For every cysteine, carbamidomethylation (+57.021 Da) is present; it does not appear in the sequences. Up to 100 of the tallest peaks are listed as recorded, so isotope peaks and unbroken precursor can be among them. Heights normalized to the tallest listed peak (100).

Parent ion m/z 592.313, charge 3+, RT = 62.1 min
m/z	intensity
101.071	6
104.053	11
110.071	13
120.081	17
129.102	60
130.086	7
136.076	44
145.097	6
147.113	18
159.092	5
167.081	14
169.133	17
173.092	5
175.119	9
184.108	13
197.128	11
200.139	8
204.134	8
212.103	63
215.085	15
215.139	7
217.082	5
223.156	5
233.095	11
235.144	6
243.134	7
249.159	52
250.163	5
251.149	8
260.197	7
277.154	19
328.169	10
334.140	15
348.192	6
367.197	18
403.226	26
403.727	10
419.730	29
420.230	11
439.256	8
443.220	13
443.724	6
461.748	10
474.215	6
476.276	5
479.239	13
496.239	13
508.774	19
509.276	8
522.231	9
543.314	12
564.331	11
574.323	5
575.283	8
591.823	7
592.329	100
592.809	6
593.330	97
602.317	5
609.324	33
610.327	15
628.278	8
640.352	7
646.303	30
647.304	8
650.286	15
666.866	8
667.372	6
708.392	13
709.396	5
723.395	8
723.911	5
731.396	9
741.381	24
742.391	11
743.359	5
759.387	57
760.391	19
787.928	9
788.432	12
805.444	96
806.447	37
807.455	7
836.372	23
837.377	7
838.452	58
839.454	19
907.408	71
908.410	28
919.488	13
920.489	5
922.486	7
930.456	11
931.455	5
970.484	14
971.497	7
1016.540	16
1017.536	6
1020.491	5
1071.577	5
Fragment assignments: 147.113 is y1 | 204.134 is y2 | 367.197 is y3 | 496.239 is y4 | 609.324 is y5 | 708.392 is y6 | 805.444 is y7 | 403.226 is y7++ | 919.488 is y8 | 1016.540 is y9 | 508.774 is y9++ | 217.082 is b2 | 173.092 is b3++ | 474.215 is b4 | 646.303 is b6 | 759.387 is b7 | 970.484 is b9 | 640.352 is b12++ | 129.102 is y1-H2O | 130.086 is y1-NH3 | 741.381 is b7-H2O | 731.396 is a7 | 439.256 is PVIE internal | 602.317 is PVIEY internal | 136.076 is immonium Y | 403.727 is y7++ iso1 | 509.276 is y9++ iso1 | 610.327 is y5 iso1 | 647.304 is b6 iso1 | 709.396 is y6 iso1 | 760.391 is b7 iso1 | 806.447 is y7 iso1 | 807.455 is y7 iso2 | 920.489 is y8 iso1 | 1017.536 is y9 iso1
Candidate: TDKETALPNPVIEYGK
Reliability: 99%
Modified residues: none | Chemical formula: C79H127N19O27 | Matched intensity: 39% | Bonds covered: 13 of 15 | Observed mass: 1773.917 Da | Order not fixed by the main ion series: T1-D2, T5-A6
Apparently also in the isolation window: YIAWQSMER/2 at m/z 592.28, with 175.119 is y1 | 277.154 is b2 | 348.192 is b3 | 522.231 is y4 | 836.372 is y6 | 907.408 is y7 | 1020.491 is y8

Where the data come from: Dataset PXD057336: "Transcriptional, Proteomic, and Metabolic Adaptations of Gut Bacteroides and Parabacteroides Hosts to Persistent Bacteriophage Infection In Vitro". Protease used: trypsin. Tandem mass spectra were obtained on Orbitrap Exploris 480 by means of HCD fragmentation.